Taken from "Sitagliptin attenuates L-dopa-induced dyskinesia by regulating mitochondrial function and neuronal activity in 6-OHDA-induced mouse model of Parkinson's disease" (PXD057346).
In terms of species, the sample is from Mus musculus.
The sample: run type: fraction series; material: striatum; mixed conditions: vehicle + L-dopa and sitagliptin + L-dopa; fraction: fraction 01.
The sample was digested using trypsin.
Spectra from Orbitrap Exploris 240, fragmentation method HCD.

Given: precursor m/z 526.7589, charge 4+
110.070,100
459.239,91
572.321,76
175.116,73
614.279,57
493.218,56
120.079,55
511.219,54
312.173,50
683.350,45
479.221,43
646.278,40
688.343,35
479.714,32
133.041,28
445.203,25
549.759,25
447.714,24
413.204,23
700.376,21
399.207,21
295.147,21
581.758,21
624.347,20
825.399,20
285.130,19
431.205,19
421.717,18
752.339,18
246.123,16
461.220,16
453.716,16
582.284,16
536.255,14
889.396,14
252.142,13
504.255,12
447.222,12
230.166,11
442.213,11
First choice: (tmt)-M(ox)M(ox)LDHC(cam)LELQLFHR, 99%
PTMs: a TMT 6/10/11-plex tag on the N-terminus, oxidation on M1, oxidation on M2 and carbamidomethylation on C6
Precursor mass error: -9.6 ppm
Protein match: Spectrin alpha chain, non-erythrocytic 1 (Sptan1, P16546)
Position in protein: 1439-1452
Order taken from the database: M1-D4, C6-L7
Assigned peaks: 110.070 = imm H | 120.079 = imm F | 133.041 = imm C(cam) | 175.116 = y1 | 230.166 = tag ion | 285.130 = internal FH | 295.147 = y2-NH3 | 312.173 = y2 | 442.213 = y3-NH3 | 445.203 = b5++ | 459.239 = y3 | 572.321 = y4 | 581.758 = b7++ | 646.278 = b8++ | 683.350 = y5-NH3 | 688.343 = b4-CH4SO | 700.376 = y5 | 752.339 = b4 | 825.399 = b5-CH4SO | 889.396 = b5